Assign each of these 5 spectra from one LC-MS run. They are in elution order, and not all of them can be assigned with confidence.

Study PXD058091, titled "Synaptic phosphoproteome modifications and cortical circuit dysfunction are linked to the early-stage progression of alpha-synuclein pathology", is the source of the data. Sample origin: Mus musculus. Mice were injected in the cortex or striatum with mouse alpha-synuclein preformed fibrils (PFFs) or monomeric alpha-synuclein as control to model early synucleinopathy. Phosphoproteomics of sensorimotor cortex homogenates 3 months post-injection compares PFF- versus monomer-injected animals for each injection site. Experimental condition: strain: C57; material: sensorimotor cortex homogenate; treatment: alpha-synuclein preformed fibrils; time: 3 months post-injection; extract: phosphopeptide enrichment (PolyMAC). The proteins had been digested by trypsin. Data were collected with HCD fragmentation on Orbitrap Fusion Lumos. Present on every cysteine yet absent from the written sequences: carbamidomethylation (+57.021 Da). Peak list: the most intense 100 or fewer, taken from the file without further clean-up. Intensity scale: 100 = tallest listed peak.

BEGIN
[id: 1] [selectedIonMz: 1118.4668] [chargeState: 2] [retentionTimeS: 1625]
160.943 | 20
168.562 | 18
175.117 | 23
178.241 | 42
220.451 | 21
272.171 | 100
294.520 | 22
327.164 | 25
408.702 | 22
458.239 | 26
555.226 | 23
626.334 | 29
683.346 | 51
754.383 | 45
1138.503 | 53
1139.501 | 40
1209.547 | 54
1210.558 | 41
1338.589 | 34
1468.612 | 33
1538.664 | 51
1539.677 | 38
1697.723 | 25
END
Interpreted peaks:
| m/z | ion |
|---|---|
| 175.117 | y1 |
| 272.171 | y2 |
| 458.239 | y4 |
| 626.334 | y6 |
| 683.346 | y7 |
| 754.383 | y8 |
| 1138.503 | y12-H3PO4 |
| 1209.547 | y13-H3PO4 |
| 1338.589 | y14-H3PO4 |
| 1538.664 | y16-H3PO4 |
| 327.164 | PSAA internal |
| 1139.501 | y12-H3PO4 13C |
| 1210.558 | y13-H3PO4 13C |
| 1539.677 | y16-H3PO4 13C |
Peptide call: GAASGPSAAEEAGS[Phospho]EEAGPAGEPR picked at isotope +1 (probable, 90%)

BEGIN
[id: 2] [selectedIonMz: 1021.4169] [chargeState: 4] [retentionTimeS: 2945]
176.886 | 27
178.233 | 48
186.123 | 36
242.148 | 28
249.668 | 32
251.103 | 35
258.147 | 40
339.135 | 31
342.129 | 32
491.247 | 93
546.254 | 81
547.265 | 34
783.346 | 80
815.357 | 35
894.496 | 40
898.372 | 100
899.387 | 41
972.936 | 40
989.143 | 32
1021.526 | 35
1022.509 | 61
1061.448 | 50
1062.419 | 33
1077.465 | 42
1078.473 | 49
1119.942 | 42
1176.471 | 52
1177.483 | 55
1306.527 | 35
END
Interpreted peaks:
| m/z | ion |
|---|---|
| 491.247 | y4 |
| 783.346 | y6 |
| 898.372 | y7 |
| 1061.448 | y8 |
| 1176.471 | y9 |
| 546.254 | b6 |
| 815.357 | b9 |
| 258.147 | y2-H2O |
| 186.123 | GK internal |
| 342.129 | PDE internal |
| 1177.483 | y9 13C |
Peptide call: DSGGKTPGDFNYAYQKPENAAGS[Phospho]PDEEDYDYESQEK picked at isotope +1 (possible, 45%); alternatively DSGGKTPGDFNY[Phospho]AYQKPENAAGSPDEEDYDYESQEK picked at isotope +1 (unlikely, 5%); alternatively something else (possible, 50%)

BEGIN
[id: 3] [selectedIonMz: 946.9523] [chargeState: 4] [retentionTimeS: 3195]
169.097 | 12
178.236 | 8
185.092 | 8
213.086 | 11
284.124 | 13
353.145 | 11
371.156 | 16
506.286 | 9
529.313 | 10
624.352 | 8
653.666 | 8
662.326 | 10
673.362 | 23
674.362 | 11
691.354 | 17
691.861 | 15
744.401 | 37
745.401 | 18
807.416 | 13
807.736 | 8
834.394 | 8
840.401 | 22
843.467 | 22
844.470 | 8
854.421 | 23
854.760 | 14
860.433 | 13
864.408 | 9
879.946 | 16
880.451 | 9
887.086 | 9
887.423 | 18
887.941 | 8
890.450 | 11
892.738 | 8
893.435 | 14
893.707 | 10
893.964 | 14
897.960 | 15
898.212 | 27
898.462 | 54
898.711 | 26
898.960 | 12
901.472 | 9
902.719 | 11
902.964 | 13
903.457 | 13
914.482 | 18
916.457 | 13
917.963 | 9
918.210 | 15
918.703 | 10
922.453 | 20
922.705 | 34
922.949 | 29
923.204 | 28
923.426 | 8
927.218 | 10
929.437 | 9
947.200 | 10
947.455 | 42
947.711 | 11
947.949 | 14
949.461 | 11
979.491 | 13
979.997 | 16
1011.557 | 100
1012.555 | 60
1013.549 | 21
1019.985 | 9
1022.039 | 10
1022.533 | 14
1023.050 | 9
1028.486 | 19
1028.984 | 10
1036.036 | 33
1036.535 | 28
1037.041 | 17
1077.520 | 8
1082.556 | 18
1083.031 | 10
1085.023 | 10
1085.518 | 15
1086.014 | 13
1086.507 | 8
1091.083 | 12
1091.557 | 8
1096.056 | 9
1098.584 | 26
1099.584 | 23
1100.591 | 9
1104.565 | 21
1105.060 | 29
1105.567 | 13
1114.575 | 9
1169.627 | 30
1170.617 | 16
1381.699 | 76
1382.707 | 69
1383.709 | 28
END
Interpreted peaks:
| m/z | ion |
|---|---|
| 529.313 | y5 |
| 673.362 | y7 |
| 744.401 | y8 |
| 843.467 | y9 |
| 1011.557 | y11 |
| 506.286 | y11(2+) |
| 1098.584 | y12 |
| 1169.627 | y13 |
| 1381.699 | y15 |
| 691.354 | y15(2+) |
| 185.092 | b2 |
| 949.461 | b8 |
| 834.394 | b22(3+) |
| 807.416 | y17-H2O(2+) |
| 624.352 | b6-H3PO4 |
| 353.145 | b6-NH3(2+) |
| 1028.486 | b19-H3PO4(2+) |
| 1085.023 | b20-H3PO4(2+) |
| 922.453 | precursor-H3PO4(4+) |
| 284.124 | PDA internal |
| 371.156 | PDAS internal |
| 674.362 | y7 13C |
| 691.861 | y15(2+) 13C |
| 745.401 | y8 13C |
| 844.470 | y9 13C |
| 922.705 | precursor-H3PO4(4+) 13C |
| 922.949 | precursor-H3PO4(4+) 13C2 |
| 923.204 | precursor-H3PO4(4+) 13C3 |
| 1012.555 | y11 13C |
| 1028.984 | b19-H3PO4(2+) 13C |
| 1085.518 | b20-H3PO4(2+) 13C |
| 1086.014 | b20-H3PO4(2+) 13C2 |
| 1086.507 | b20-H3PO4(2+) 13C3 |
| 1099.584 | y12 13C |
| 1100.591 | y12 13C2 |
| 1382.707 | y15 13C |
| 1383.709 | y15 13C2 |
Peptide call: SPLRT[Phospho]SINSLRS[Phospho]EHTN[Deamidated]GAALHPDASPAVAGSPAVSR (likely, 80%); alternatively something else (unlikely, 20%)

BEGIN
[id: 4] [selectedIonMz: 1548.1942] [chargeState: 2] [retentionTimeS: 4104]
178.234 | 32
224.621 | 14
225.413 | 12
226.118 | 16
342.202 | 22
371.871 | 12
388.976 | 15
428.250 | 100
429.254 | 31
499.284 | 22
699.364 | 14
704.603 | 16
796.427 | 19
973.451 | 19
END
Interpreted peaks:
| m/z | ion |
|---|---|
| 428.250 | y4 |
| 499.284 | y5 |
| 796.427 | y8 |
| 342.202 | b3 |
| 699.364 | b6 |
| 226.118 | QP internal |
| 429.254 | y4 13C |
Peptide call: LIDLEDSADVGEQPGEVGYSGS[Phospho]PAEAPPSK picked at isotope +1 (possible, 40%); alternatively LIDLEDSADVGEQPGEVGYS[Phospho]GSPAEAPPSK picked at isotope +1 (unlikely, 15%); alternatively something else (possible, 45%)

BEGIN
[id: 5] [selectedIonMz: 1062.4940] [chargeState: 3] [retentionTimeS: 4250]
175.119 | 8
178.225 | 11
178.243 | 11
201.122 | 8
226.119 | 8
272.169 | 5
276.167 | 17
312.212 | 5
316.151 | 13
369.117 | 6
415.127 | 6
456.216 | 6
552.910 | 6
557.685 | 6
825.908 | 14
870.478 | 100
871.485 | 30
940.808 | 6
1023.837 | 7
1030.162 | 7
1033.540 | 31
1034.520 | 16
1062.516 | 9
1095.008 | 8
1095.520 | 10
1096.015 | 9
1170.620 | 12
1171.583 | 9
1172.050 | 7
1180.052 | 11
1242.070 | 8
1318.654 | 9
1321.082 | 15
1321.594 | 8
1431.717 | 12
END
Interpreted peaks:
| m/z | ion |
|---|---|
| 175.119 | y1 |
| 870.478 | y8 |
| 1033.540 | y9 |
| 1170.620 | y10 |
| 1431.717 | y12 |
| 1095.008 | y19(2+) |
| 201.122 | b2 |
| 316.151 | b3 |
| 1180.052 | y21-H3PO4(2+) |
| 871.485 | y8 13C |
Peptide call: ISDLGNKTS[Phospho]PMSHSFANFHYPGVQNLSR picked at isotope +1 (likely, 65%); alternatively ISDLGNKT[Phospho]SPMSHSFANFHYPGVQNLSR picked at isotope +1 (unlikely, 10%); alternatively ISDLGNKTSPMSHS[Phospho]FANFHYPGVQNLSR picked at isotope +1 (unlikely, 5%); alternatively ISDLGNKTSPMS[Phospho]HSFANFHYPGVQNLSR picked at isotope +1 (unlikely, 5%)